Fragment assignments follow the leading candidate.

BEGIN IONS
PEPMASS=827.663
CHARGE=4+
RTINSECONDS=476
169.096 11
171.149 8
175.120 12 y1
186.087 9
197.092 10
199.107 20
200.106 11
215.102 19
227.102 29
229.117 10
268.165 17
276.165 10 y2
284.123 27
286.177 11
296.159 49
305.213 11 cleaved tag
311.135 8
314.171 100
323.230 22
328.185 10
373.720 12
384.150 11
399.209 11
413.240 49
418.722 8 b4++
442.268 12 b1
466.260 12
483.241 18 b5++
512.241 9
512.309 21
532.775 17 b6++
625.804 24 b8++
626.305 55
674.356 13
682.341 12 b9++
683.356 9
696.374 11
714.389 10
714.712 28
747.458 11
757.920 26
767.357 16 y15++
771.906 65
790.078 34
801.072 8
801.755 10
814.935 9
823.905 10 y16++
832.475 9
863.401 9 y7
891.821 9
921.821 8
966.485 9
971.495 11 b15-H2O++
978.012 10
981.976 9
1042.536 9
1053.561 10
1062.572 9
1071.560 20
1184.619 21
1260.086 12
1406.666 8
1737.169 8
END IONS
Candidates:
* [+304.2071]-HHQEEVGELLGQIQGSGAAQAQMQAETR | highly likely
Chemical formula: C131[13C]7H224N42[15N]2O48S
Bonds covered: 11 of 27
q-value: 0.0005
Source protein: Neurofilament heavy polypeptide (NEFH, P12036)
Location: 233-260
Taxon: Homo sapiens
Measured neutral mass: 3306.623 Da
Order taken from the database: H2-E4, G7-E8, L10-Q12, Q14-A21, Q22-E26

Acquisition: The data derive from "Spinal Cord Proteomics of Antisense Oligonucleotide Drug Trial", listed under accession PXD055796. Organism: Homo sapiens. Proteins were digested with trypsin. Tandem mass spectra were obtained on Orbitrap Astral by means of HCD fragmentation.